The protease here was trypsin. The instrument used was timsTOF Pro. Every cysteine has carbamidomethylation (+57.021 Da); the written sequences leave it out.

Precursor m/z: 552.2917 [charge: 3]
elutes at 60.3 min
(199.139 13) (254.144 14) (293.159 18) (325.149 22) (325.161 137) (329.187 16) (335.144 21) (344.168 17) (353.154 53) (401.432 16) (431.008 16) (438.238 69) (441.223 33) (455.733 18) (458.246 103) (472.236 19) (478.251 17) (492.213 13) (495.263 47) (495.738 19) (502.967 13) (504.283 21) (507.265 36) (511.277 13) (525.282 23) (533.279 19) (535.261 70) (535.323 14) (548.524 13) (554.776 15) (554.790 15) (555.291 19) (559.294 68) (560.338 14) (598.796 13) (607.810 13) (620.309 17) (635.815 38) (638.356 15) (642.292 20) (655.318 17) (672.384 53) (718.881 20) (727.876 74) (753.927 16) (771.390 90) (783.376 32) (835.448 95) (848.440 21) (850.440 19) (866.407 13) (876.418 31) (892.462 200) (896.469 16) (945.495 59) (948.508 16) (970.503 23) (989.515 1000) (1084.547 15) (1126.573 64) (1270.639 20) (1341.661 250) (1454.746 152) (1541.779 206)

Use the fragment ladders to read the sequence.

With a charge of 3+, the precursor at m/z 552.2917 amounts to 1653.853 Da as a neutral molecule.

y ions read from the C-terminal end; the starting point is water plus a proton (19.018):
y ion 458.246: +439.228 = a gap, left open
y ion 559.294: +101.048 = T
y ion 672.384: +113.090 = L/I
y ion 835.448: +163.064 = Y
y ion 892.462: +57.014 = G
y ion 989.515: +97.053 = P
y ion 1126.573: +137.058 = H
y ion 1341.661: +215.088 = maybe N + T, or Q + S; order not shown
y ion 1454.746: +113.085 = L/I
y ion 1541.779: +87.033 = S
Delta (MH+ - last y): 113.08 = L/I

Result: LSL(215.088 Da)HPGYLT(439.228 Da), incomplete where a mass is shown. L stands for leucine or isoleucine, which have the same mass.

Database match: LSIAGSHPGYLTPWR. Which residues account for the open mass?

215.088 = AGS (calculated 215.091)
439.228 = PWR (calculated 439.233)
Calculated mass 1653.863 Da; observed 1653.853 Da.

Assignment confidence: 99%
Fragment annotation: 989.515 -> y8; 1341.661 -> y12; 1541.779 -> y14; 892.462 -> y7; 1454.746 -> y13; 458.246 -> y3; 835.448 -> y6; 771.390 -> y14 2+; 727.876 -> y13 2+; 559.294 -> y4; 1126.573 -> y9; 353.154 -> int(AGSH); 672.384 -> y5; 495.263 -> y8 2+; 635.815 -> y11 2+; 441.223 -> y3-NH3; 555.291 -> y9-H2O 2+ isotope; 344.168 -> y2-NH3; 554.790 -> y9-H2O 2+; 598.796 -> y10-NH3 2+